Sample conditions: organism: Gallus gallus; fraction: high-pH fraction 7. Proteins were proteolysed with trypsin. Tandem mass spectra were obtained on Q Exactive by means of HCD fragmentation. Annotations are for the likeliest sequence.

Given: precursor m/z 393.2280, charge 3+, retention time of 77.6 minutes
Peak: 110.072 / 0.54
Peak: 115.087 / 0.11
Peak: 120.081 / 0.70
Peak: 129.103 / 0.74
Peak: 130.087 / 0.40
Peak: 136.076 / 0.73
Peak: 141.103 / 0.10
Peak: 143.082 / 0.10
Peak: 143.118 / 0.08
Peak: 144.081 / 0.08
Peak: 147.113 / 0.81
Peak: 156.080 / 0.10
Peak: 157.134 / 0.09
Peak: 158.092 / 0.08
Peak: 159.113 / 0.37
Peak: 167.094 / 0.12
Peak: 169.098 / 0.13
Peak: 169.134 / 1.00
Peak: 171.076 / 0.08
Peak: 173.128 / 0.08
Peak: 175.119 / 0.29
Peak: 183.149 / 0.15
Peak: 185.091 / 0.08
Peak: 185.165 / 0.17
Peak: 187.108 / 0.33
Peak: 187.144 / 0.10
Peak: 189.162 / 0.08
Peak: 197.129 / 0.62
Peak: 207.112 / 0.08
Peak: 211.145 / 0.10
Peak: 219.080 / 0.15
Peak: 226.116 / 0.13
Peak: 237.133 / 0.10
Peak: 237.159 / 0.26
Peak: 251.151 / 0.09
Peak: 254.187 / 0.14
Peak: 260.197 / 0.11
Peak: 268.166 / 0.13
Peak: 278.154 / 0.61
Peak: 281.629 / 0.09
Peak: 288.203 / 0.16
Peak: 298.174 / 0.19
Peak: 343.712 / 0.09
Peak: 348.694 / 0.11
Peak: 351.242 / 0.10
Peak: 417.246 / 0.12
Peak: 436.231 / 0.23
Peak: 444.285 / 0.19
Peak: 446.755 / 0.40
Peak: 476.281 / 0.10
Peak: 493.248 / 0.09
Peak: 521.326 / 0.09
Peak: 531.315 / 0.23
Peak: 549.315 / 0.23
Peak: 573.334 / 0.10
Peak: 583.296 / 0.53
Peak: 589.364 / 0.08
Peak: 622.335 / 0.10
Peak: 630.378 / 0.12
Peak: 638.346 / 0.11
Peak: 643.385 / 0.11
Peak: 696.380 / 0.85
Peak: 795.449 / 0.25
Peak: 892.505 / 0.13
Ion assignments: {"696.380": "y7", "147.113": "y1", "129.103": "y1-H2O", "110.072": "imm. H", "583.296": "y6", "446.755": "y9^2", "130.087": "y1-NH3", "159.113": "a2", "187.108": "b2", "795.449": "y8", "298.174": "y9^3", "169.098": "b2-H2O", "892.505": "y9", "268.166": "b3-H2O", "348.694": "y7^2"}
Rank 1: VSVPVIGGH[Carbamidomethyl]AGK
Certainty: favoured
Measured neutral mass: 1176.662 Da